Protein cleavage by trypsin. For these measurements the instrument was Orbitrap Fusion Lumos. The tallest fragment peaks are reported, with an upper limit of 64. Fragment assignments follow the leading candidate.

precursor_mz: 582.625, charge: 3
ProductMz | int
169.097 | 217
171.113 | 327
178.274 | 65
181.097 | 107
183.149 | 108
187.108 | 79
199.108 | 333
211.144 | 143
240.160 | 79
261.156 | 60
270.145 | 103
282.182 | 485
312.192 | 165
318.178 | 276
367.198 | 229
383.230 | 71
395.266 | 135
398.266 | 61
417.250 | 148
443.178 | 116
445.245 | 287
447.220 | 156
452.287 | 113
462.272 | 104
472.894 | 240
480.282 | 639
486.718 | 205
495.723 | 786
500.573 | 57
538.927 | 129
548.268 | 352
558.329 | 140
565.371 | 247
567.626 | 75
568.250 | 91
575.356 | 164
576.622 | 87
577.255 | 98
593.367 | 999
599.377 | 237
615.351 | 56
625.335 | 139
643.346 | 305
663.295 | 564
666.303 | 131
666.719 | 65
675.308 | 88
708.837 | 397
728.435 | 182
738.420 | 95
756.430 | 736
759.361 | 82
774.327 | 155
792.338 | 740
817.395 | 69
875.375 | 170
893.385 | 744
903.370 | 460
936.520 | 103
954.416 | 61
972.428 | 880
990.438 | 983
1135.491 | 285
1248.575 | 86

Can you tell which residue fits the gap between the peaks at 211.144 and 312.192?
A residue mass of 101.048, that of threonine (T), matches the observed gap of 101.048.

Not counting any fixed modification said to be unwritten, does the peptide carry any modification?
Nope.

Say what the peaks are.
* 261.156 = y2 +NK
* 318.178 = y3 +G
* 447.220 = y4 +E
* 548.268 = y5 +T
* 663.295 = y6 +D
* 792.338 = y7 +E
* 893.385 = y8 +T
* 990.438 = y9 +P
* 495.723 = y9²⁺
* 577.255 = y10²⁺ +Y
* 211.144 = b2 +IP
* 312.192 = b3 +T
* 480.282 = b5 +PA
* 593.367 = b6 +I
* 756.430 = b7 +Y
* 774.327 = y7-H2O
* 875.375 = y8-H2O
* 972.428 = y9-H2O
* 486.718 = y9-H2O²⁺
* 1135.491 = y10-H2O
* 568.250 = y10-H2O²⁺
* 1248.575 = y11-H2O
* 708.837 = y13-H2O²⁺
* 759.361 = y14-H2O²⁺
* 462.272 = b5-H2O
* 575.356 = b6-H2O
* 738.420 = b7-H2O
* 936.520 = b9-H2O
* 183.149 = a2
* 452.287 = a5
* 565.371 = a6
* 728.435 = a7
* 576.622 = p-H2O³⁺
* 169.097 = internal PA
* 171.113 = internal PT-CO
* 181.097 = internal PT-H2O
* 199.108 = internal PT
* 270.145 = internal TPA
* 282.182 = internal PAI
* 367.198 = internal PTPA
* 383.230 = internal TPAI
* 443.178 = internal PTED
* 445.245 = internal PAIY
* 643.346 = internal PTPAIY

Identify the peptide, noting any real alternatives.
IPTPAIYPTEDTEGNK
Estimated probability: 0.99
Other candidates: none close

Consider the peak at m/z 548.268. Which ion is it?
The ion observed at m/z 548.268 is y5. It represents the last 5 residues (TEGNK), charge 1+.